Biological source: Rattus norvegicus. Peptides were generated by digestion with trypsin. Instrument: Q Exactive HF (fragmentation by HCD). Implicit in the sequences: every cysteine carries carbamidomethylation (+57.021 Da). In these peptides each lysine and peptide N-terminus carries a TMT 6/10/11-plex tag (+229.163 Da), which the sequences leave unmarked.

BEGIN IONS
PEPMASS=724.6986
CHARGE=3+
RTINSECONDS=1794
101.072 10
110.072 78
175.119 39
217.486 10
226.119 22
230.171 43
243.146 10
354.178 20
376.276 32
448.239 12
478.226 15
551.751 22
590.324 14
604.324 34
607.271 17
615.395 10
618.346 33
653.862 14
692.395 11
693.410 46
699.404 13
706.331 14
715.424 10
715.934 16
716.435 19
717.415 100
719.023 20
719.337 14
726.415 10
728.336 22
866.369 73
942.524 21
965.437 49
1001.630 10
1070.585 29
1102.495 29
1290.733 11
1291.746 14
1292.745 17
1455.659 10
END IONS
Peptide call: WTTVPQQHVCVESTDR
P(correct): 99%
Next best: nothing close
Modified residues: only the fixed ones
Monoisotopic mass: 2171.0632 Da
Error: +4.9 ppm
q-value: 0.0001
Protein: Proprotein convertase subtilisin/kexin type 5 (Pcsk5, P41413)
Stretches of unproven order: W1-T3, P5-Q6, S13-D15
Labelled peaks: y1 (175.119), y4 (478.226), y5 (607.271), y6 (706.331), y7 (866.369), y8 (965.437), y9 (1102.495), y9^2+ (551.751), y12 (1455.659), y12^2+ (728.336), b3 (618.346), b4 (717.415), b6 (942.524), b7 (1070.585), b8^2+ (604.324), b9^2+ (653.862), y12-18^2+ (719.337), b4-18 (699.404), precursor-17^3+ (719.023), internal PQ (226.119), internal PQQ (354.178), imm. Q (101.072), imm. H (110.072), cleaved tag (230.171)